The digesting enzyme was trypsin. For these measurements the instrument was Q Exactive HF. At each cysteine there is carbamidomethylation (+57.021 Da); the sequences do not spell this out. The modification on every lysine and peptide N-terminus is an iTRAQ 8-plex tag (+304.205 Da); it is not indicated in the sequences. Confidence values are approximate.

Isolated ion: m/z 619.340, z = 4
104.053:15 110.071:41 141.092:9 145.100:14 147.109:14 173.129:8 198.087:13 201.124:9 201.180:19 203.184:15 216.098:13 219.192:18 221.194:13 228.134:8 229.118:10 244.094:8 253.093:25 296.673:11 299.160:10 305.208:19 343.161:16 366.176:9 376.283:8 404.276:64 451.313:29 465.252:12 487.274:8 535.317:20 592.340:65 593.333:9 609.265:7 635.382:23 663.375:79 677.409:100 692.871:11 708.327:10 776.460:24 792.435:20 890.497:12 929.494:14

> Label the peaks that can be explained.
451.31: y1 +K
677.41: y3 +PE
792.44: y4 +D
929.49: y5 +H
465.25: y5(2+)
692.87: y9(2+)
404.28: b1 +V
535.32: b2 +M
592.34: b3 +G
663.38: b4 +A
776.46: b5 +L
890.50: b6 +N
376.28: a1
635.38: a4
173.13: internal TV-28
198.09: internal NT-18
201.12: internal TV
216.10: internal NT
228.13: internal LN
229.12: internal VE
244.09: internal EN
253.09: internal HD
343.16: internal VEN
366.18: internal LHD
104.05: imm M
110.07: imm H
305.21: cleaved tag

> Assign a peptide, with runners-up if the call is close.
VMGALNTVVENLHDPEK 0.99

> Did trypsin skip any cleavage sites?
No missed cleavages.